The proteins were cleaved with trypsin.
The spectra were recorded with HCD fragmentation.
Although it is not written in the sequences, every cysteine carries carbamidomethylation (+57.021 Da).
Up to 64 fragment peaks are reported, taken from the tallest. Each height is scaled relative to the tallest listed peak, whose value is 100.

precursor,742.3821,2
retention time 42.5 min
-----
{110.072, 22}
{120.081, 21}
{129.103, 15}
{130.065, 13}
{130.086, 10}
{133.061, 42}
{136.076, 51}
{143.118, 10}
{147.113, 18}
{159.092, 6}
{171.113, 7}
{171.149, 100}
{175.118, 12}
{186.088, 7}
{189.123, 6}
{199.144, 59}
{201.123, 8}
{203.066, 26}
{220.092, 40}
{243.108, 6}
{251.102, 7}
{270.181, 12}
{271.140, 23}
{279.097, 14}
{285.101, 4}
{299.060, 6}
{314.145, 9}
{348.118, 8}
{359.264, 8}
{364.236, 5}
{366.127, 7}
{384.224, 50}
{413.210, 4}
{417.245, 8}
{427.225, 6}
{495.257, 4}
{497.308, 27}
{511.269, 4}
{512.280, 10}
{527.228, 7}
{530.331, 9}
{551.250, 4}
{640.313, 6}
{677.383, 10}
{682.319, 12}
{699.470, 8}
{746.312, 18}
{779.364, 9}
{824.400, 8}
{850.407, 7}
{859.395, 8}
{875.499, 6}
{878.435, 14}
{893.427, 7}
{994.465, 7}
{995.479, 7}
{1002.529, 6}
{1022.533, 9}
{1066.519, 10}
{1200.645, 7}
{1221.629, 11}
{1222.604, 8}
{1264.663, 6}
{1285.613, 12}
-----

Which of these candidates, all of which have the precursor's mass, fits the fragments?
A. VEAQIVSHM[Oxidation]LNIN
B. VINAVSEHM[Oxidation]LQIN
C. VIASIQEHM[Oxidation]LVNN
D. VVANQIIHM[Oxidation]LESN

VVANQIIHM[Oxidation]LESN, labeled D. Count of matched b and y ions: 1 for A, 2 for B, 1 for C and 12 for D.

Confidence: 99%
Matched peaks:
110.07 → immonium H
133.06 → y1
143.12 → int VA-28
171.11 → int VA
171.15 → a2
186.09 → int AN
199.14 → b2
203.07 → y2-17
220.09 → y2
243.11 → int NQ
270.18 → b3
285.10 → int HM[Oxidation]
314.15 → int ANQ
364.24 → int IIH
384.22 → b4
495.26 → b5-17
511.27 → int IIHM[Oxidation]
512.28 → b5
527.23 → int HM[Oxidation]LE
682.32 → y6-64
746.31 → y6
859.40 → y7
875.50 → b8
1022.53 → b9
1264.66 → b11
1285.61 → y11